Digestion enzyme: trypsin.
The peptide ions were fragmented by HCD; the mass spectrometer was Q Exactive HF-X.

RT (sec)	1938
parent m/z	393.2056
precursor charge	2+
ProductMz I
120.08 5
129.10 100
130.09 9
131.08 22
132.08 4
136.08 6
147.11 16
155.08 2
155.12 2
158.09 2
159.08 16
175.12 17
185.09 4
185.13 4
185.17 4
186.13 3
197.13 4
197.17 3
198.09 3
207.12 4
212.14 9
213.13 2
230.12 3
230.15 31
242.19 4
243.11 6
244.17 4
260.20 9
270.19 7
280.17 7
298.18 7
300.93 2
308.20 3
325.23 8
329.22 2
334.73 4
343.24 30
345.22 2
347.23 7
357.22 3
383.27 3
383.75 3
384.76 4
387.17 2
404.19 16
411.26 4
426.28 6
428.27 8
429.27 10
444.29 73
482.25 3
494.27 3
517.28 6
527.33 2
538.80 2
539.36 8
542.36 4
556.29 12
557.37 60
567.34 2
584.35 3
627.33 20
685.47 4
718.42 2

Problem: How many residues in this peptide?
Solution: 7 residues in total.

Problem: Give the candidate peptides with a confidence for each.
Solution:
* SAAYFAR 85%
* something unlisted 15%

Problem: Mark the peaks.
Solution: 120.08 -> imm. F, 131.08 -> a2, 136.08 -> imm. Y, 158.09 -> y1-NH3, 159.08 -> b2, 175.12 -> y1, 556.29 -> y4, 627.33 -> y5

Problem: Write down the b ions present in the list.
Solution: b2.